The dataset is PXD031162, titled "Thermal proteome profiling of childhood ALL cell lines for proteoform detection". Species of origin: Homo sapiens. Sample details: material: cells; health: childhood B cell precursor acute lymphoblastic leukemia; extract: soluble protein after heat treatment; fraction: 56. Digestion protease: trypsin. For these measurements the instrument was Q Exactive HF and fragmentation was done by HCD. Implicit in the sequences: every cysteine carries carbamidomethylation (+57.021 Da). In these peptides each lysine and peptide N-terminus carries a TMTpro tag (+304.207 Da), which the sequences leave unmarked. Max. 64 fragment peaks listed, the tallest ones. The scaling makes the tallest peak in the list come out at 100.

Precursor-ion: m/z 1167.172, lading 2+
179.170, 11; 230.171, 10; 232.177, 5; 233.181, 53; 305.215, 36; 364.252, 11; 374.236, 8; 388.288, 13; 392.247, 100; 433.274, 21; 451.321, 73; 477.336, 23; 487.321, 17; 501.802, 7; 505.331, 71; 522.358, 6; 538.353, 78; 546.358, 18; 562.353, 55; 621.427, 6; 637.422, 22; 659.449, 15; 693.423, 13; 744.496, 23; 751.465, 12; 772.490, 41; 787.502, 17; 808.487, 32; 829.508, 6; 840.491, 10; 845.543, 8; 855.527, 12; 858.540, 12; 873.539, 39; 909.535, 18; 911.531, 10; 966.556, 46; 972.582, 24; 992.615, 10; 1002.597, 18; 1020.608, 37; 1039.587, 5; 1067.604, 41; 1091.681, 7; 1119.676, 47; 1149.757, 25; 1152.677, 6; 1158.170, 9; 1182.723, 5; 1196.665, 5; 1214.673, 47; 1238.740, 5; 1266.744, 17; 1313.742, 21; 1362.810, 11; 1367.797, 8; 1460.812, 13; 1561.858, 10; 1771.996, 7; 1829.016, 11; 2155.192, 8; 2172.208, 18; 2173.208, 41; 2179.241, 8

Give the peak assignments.
| m/z | ion |
|---|---|
| 451.32 | y1 |
| 538.35 | y2 |
| 637.42 | y3 |
| 751.47 | y4 |
| 808.49 | y5 |
| 909.54 | y6 |
| 966.56 | y7 |
| 1067.60 | y8 |
| 1214.67 | y9 |
| 1313.74 | y10 |
| 1460.81 | y11 |
| 1561.86 | y12 |
| 1772.00 | y14 |
| 1829.02 | y15 |
| 392.25 | b1 |
| 505.33 | b2 |
| 562.35 | b3 |
| 772.49 | b5 |
| 873.54 | b6 |
| 1020.61 | b7 |
| 1119.68 | b8 |
| 1266.74 | b9 |
| 1367.80 | b10 |
| 1196.67 | y9-H2O |
| 487.32 | b2-H2O |
| 855.53 | b6-H2O |
| 1002.60 | b7-H2O |
| 364.25 | a1 |
| 477.34 | a2 |
| 744.50 | a5 |
| 845.54 | a6 |
| 992.62 | a7 |
| 1091.68 | a8 |
| 1158.17 | p-H2O^2 |
| 305.22 | whole tag |

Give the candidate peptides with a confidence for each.
SIGPLTFVFTGTGNVSK
Confidence: 99%

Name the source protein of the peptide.
Alpha-aminoadipic semialdehyde synthase, mitochondrial (AASS, Q9UDR5), residues 213 to 229.